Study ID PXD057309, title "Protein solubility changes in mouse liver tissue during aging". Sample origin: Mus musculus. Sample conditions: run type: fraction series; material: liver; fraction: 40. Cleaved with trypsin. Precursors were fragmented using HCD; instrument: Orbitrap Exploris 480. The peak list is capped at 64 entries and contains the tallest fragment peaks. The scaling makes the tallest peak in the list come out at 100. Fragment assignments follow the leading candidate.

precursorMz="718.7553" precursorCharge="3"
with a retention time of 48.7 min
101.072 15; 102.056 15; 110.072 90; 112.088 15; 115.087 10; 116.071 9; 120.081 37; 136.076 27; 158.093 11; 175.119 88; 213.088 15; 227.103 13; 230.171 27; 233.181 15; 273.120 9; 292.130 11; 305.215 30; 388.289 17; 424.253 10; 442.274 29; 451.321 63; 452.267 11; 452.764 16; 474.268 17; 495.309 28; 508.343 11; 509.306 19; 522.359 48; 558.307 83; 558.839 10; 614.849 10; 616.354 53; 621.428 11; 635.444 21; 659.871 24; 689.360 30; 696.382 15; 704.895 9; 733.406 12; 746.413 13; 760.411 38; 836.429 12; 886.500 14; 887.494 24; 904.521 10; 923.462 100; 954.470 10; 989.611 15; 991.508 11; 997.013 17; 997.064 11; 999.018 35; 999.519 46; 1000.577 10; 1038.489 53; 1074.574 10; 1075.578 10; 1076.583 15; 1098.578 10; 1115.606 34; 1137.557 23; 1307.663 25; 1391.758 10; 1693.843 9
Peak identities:
ion	m/z
y1 +K[TMTpro]	451.321
y2 +A	522.359
y3 +I	635.444
b5(2+)	452.267
b6 +P	1000.577
b7 +D	1115.606
b7(2+)	558.307
b8(2+) +I	614.849
b9 +Y	1391.758
b9(2+)	696.382
b10(2+) +Q	760.411
y10-H2O(2+)	746.413
b5-NH3	886.500
b7-NH3	1098.578
immonium Q	101.072
immonium E	102.056
immonium R-NH3	112.088
immonium Y	136.076
cleaved tag	305.215
Rank 1: [TMTpro]-LAREEPDIYQIAK[TMTpro]
How sure: almost certain, 99%
Close rivals: nothing close
Molecular formula: C85[13C]14H162N20[15N]4O28
Explained intensity: 31%
Backbone bonds with an ion: 8 of 12
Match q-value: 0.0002
Neutral mass: 2153.244 Da
Order not shown by the fragments: L1-E5